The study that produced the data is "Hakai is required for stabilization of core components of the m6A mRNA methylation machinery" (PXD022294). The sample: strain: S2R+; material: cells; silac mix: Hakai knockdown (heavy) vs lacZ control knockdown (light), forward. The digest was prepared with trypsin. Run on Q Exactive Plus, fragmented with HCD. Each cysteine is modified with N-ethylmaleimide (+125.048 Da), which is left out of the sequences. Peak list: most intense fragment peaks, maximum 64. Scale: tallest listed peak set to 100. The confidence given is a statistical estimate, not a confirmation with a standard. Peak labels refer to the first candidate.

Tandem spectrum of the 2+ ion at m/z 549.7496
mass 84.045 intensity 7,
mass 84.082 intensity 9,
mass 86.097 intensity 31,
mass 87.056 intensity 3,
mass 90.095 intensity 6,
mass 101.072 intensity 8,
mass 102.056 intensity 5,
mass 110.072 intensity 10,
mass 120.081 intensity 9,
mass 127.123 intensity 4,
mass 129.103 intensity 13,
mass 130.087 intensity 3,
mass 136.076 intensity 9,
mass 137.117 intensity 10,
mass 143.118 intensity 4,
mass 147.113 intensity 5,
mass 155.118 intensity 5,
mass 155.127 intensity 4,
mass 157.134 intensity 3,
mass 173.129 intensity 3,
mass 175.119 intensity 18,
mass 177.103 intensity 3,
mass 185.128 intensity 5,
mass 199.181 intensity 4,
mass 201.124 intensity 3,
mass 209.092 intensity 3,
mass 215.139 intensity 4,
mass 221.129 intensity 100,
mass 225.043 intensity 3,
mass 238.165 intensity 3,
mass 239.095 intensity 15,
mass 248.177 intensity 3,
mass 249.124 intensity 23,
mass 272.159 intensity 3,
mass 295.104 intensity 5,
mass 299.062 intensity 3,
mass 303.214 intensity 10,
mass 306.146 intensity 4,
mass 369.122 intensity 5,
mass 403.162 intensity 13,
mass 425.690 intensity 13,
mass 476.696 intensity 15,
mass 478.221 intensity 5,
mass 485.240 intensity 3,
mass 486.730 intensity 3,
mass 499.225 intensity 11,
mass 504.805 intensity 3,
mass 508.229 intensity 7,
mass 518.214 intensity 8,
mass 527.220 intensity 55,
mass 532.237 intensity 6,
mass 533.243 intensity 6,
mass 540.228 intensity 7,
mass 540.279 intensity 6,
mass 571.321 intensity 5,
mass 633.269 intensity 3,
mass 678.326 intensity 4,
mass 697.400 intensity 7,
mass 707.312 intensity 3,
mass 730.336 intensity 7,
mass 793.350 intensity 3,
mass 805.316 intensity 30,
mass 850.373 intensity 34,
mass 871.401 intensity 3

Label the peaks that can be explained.
y(1) +R(+10) 185.13; y(4) +CEK(+8) 678.33; y(5) +D 793.35; y(6) +G 850.37; y(6)²⁺ 425.69; y(7)²⁺ +F 499.23; b(2) +TF 249.12; b(3) +G 306.15; b(4)-H2O 403.16; a(2) 221.13; immonium F 120.08

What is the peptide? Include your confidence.
  TFGDCEK(+8)R(+10) (prob. 0.90)